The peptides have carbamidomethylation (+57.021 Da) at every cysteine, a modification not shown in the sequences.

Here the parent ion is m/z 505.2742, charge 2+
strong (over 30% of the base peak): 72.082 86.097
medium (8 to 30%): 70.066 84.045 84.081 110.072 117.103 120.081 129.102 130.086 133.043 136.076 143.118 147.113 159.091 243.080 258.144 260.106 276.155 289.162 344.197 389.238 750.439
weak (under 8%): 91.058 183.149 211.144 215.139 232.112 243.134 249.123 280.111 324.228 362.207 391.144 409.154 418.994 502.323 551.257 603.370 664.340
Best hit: VCFTLLEK
Est. probability: 0.99
Next best: none in contention
Monoisotopic mass: 1008.5314 Da
Mass error: +2.4 ppm
Bond coverage: 6 of 7
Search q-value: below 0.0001
Protein match: YKT6 v-SNARE homolog (ykt6, A0A8P4KM99)
Protein positions: 89-96
Taxon: Dicentrarchus labrax
Neutral mass: 1008.534 Da
Assignments:
m/z 147.113: y1
m/z 276.155: y2
m/z 389.238: y3
m/z 502.323: y4
m/z 603.370: y5
m/z 750.439: y6
m/z 260.106: b2
m/z 129.102: y1-H2O
m/z 130.086: y1-NH3
m/z 258.144: y2-H2O
m/z 232.112: a2
m/z 215.139: internal TL
m/z 243.134: internal LE
m/z 249.123: internal FT
m/z 344.197: internal FTL-H2O
m/z 362.207: internal FTL
m/z 391.144: internal CFT-H2O
m/z 409.154: internal CFT
m/z 72.082: V immonium
m/z 84.045: E-H2O immonium
m/z 84.081: K-NH3 immonium
m/z 86.097: L/I immonium
m/z 120.081: F immonium
m/z 133.043: C(cam) immonium

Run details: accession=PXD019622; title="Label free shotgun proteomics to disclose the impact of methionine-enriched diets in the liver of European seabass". Species sampled: Dicentrarchus labrax. Sample conditions: material: liver; time: 85 days of feeding. Digest: trypsin. Source instrument: Q Exactive.